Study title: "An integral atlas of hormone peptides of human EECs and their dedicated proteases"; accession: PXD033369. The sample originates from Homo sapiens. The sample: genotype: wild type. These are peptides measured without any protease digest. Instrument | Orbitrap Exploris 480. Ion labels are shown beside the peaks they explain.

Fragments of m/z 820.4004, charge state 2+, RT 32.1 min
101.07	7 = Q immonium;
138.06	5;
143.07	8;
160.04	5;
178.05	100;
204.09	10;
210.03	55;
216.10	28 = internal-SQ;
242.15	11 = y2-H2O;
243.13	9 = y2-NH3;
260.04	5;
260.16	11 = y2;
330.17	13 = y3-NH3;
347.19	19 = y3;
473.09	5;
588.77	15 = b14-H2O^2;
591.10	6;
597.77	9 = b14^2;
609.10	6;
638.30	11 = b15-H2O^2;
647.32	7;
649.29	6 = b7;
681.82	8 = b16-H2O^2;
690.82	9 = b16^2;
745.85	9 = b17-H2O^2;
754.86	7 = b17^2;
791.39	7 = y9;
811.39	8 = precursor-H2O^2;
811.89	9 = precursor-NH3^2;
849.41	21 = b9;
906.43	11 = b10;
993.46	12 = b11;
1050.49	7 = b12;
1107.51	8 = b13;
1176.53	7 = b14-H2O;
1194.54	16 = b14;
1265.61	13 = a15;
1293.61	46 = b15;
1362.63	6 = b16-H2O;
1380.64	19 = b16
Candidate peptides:
1. SGSSSSRSLGSGGSVSQL, secure
Modified residues: none | Chemical formula: C63H110N22O29 | Precursor mass error: +3.3 ppm | Intensity explained: 63% | Cleavages seen: 10 of 17 | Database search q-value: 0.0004 | Protein match: Olfactomedin-4 (OLFM4, Q6UX06) | Position in protein: 52-69 | Taxon: Homo sapiens | Precursor neutral mass: 1638.786 Da